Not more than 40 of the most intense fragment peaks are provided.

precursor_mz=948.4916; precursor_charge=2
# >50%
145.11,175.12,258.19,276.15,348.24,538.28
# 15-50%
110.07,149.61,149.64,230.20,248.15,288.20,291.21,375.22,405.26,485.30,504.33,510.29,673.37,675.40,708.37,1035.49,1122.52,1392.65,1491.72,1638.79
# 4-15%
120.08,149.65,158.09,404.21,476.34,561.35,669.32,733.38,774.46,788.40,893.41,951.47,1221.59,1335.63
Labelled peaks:
175.12	y1
288.20	y2
733.38	y6
893.41	y7
1035.49	y9
1122.52	y10
1221.59	y11
1335.63	y12
1392.65	y13
1491.72	y14
1638.79	y15
258.19	b1
405.26	b2
504.33	b3
561.35	b4
675.40	b5
774.46	b6
158.09	y1-NH3
230.20	a1
476.34	a3
120.08	immonium F
145.11	tag ion
Hits:
- (+144.10)-IFVGNVSAAC(+57.02)TSQELR (confidence 0.99)
Modifications: an iTRAQ 4-plex tag on the N-terminus and carbamidomethylation on C10 | Molecular formula: C78[13C]3H134N23[15N]O26S | Precursor mass error: -0.3 ppm | Explained intensity: 59% | Bond coverage: 11 of 15 | Residues the ladder does not order: T11-E14

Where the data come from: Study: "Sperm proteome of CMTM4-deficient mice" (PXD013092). Source organism: Mus musculus. The sample: material: sperm; itraq mix: Cmtm4 knockout and wild type. The protease here was trypsin. MS instrument: Q Exactive.